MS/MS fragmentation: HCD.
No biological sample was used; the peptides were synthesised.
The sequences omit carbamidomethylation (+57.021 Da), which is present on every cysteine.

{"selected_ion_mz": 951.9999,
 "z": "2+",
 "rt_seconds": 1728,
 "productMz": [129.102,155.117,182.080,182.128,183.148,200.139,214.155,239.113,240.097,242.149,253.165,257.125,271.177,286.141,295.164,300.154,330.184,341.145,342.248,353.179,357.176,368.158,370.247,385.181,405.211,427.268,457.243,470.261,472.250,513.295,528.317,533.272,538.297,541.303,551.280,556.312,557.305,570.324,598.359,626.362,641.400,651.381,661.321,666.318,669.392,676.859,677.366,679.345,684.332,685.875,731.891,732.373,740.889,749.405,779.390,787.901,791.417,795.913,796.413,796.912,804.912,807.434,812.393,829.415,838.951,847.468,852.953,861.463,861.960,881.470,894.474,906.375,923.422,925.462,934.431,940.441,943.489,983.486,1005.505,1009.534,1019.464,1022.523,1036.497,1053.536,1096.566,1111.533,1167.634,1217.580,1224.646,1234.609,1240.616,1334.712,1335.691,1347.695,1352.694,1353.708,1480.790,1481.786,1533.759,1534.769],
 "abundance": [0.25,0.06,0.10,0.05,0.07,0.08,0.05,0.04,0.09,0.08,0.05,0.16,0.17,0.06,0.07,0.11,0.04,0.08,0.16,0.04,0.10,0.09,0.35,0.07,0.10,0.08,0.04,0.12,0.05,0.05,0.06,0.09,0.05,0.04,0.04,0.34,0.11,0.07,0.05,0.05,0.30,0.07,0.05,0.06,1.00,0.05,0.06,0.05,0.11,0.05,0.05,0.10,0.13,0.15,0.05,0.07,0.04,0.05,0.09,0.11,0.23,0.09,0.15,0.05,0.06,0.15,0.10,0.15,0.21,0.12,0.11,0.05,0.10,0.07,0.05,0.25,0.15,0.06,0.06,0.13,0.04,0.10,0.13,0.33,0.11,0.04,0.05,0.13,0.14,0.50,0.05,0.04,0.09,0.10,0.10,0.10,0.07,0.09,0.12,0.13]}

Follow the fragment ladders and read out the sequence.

Charge 2+ and m/z 951.9999 put the neutral mass of the precursor at 1901.985 Da.

y series, read from the C-terminus, starting from water plus a proton (19.018):
y1 182.080: +163.062 = Y
y2 295.164: +113.084 = L/I
y4 551.280: +256.116 = a gap consistent with Q + Q
y5 679.345: +128.065 = Q
y6 807.434: +128.089 = K
y7 894.474: +87.040 = S
y8 1022.523: +128.049 = Q
y10 1234.609: +212.086 = a mass that would fit D + P
y11 1347.695: +113.086 = L/I
y? 1533.759: +186.064 = a mass that would fit W, or A + D, or E + G
From the end of the y ladder to the whole peptide (MH+): 369.23 = a stretch that the mass alone does not identify

b series, read from the N-terminus, beginning at a proton (1.007):
b2 200.139: +199.132 = a mass that would fit A + K
b3 271.177: +71.038 = A
b4 370.247: +99.070 = V
b5 427.268: +57.021 = G
b6 556.312: +129.044 = E
b7 669.392: +113.080 = L/I
b9 881.470: +212.078 = a mass that would fit D + P
b10 1009.534: +128.064 = Q
b11 1096.566: +87.032 = S
b12 1224.646: +128.080 = K
b13 1352.694: +128.048 = Q

From these steps alone: (199.132 Da)AVGEL(212.078 Da)QSKQ(256.116 Da)LY. Read L as L or I.

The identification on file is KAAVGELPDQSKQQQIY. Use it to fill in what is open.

199.132 = KA (calculated 199.132)
212.078 = PD (calculated 212.080)
256.116 = QQ (calculated 256.117)
Its calculated mass is 1901.985 Da, and the precursor gives 1901.985.

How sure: near certain
Peak annotations: {"y1": 182.080, "y2": 295.164, "y4": 551.280, "y5": 679.345, "y6": 807.434, "y7": 894.474, "y8": 1022.523, "y10": 1234.609, "y11": 1347.695, "y13": 1533.759, "b2": 200.139, "b3": 271.177, "b4": 370.247, "b5": 427.268, "b6": 556.312, "b7": 669.392, "b9": 881.470, "b10": 1009.534, "b11": 1096.566, "b12": 1224.646, "b13": 1352.694, "b13++": 676.859, "b14": 1480.790, "b14++": 740.889, "b15++": 804.912, "b16++": 861.463, "y3-H2O": 405.211, "y4-H2O": 533.272, "y8-NH3": 1005.505, "y10-NH3": 1217.580, "b2-H2O": 182.128, "b3-H2O": 253.165, "b6-H2O": 538.297, "b7-H2O": 651.381, "b8-NH3": 749.405, "b13-H2O": 1334.712, "b13-NH3": 1335.691, "b14-H2O++": 731.891, "b14-NH3++": 732.373, "b15-H2O++": 795.913, "b15-NH3++": 796.413, "b16-NH3++": 852.953, "a4": 342.248, "a6": 528.317, "a7": 641.400, "p-NH3++": 943.489, "internal-QI-CO": 214.155, "internal-QI": 242.149, "internal-QQ": 257.125, "internal-VGE": 286.141, "internal-GEL": 300.154, "internal-PDQ": 341.145, "internal-AVGE": 357.176, "internal-QQQ": 385.181, "internal-QSKQ": 472.250, "internal-PDQSKQ": 684.332, "b13++ 13C": 677.366, "b15-NH3++ 13C": 796.912, "b16++ 13C": 861.960, "b13 13C": 1353.708, "b14 13C": 1481.786, "y13 13C": 1534.769}